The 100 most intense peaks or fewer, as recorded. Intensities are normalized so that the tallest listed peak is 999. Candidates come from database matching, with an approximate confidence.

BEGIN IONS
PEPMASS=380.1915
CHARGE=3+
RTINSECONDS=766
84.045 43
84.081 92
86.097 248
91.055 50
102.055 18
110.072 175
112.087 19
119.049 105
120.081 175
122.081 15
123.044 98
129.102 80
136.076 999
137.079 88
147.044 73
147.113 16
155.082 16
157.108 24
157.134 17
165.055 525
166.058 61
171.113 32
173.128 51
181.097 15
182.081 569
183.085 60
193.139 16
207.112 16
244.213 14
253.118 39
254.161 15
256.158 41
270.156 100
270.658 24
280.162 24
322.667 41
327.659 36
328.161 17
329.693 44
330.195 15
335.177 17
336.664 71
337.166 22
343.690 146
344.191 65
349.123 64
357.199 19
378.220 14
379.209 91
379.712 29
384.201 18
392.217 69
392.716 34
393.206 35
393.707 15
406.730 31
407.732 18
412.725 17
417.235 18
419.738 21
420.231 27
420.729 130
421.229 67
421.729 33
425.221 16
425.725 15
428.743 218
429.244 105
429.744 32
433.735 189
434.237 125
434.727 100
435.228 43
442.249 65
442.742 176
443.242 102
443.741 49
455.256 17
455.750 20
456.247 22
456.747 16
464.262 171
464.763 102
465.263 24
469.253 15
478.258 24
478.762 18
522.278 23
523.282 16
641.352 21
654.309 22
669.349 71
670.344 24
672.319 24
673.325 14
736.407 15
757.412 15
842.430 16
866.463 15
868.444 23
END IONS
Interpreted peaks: 182.081 is y1, 253.118 is y2, 672.319 is b5, 336.664 is b5^2+, 393.206 is b6^2+, 654.309 is b5-H2O, 327.659 is b5-H2O^2+, 384.201 is b6-H2O^2+, 868.444 is b7-H2O, 434.727 is b7-H2O^2+, 86.097 is imm L/I, 110.072 is imm H, 112.087 is imm R-NH3, 136.076 is imm Y, 137.079 is imm Y 13C, 183.085 is y1 13C, 328.161 is b5-H2O^2+ 13C, 337.166 is b5^2+ 13C, 393.707 is b6^2+ 13C, 435.228 is b7-H2O^2+ 13C, 673.325 is b5 13C
Ranked matches:
1) HNRYTITAY - 85%
Modified residues: none | Calculated monoisotopic mass: 1137.5567 Da | Error: -3.5 ppm | Matched intensity: 37% | Cleavages seen: 4 of 8 | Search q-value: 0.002 | Source protein: Coagulation factor XIII A chain (F13A1, P00488) | Precursor neutral mass: 1137.553 Da

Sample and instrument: The sample is from Homo sapiens. The sample: material: kidney tumour tissue; clinical group: renal cell carcinoma; extract: HLA class I immunopeptides (W6/32 immunoprecipitation); fraction: 1. The workflow contained no protease digestion step. What were the spectra measured on? Q Exactive HF.